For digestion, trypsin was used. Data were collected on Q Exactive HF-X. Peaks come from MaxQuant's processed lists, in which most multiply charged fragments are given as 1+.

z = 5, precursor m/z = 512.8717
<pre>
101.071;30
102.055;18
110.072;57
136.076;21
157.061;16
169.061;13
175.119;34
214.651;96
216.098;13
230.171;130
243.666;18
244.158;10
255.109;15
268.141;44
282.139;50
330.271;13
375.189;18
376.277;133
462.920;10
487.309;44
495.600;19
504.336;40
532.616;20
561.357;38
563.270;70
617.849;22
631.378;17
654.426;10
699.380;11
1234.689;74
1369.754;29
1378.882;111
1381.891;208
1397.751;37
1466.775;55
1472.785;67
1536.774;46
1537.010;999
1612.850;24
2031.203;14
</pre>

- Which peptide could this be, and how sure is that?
  DRPGHVSQK[TMT6plex]YSQEGNSGQK[TMT6plex] 99%

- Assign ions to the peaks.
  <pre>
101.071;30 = imm(Q)
102.055;18 = imm(E)
110.072;57 = imm(H)
136.076;21 = imm(Y)
157.061;16 = ?
169.061;13 = ?
175.119;34 = ?
214.651;96 = ?
216.098;13 = ?
230.171;130 = intact tag
243.666;18 = ?
244.158;10 = y2-NH3++
255.109;15 = b2-NH3
268.141;44 = ?
282.139;50 = b5++
330.271;13 = ?
375.189;18 = b7++
376.277;133 = y1
462.920;10 = ?
487.309;44 = y2-NH3
495.600;19 = b11+++
504.336;40 = y2
532.616;20 = ?
561.357;38 = y3
563.270;70 = b5
617.849;22 = b9++
631.378;17 = ?
654.426;10 = ?
699.380;11 = b10++
1234.689;74 = b9
1369.754;29 = a10
1378.882;111 = ?
1381.891;208 = ?
1397.751;37 = b10
1466.775;55 = b11-H2O
1472.785;67 = ?
1536.774;46 = ?
1537.010;999 = ?
1612.850;24 = b12
2031.203;14 = ?
</pre>

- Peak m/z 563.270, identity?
  m/z 563.270 corresponds to b5, i.e. the first 5 residues (DRPGH), charge 1+.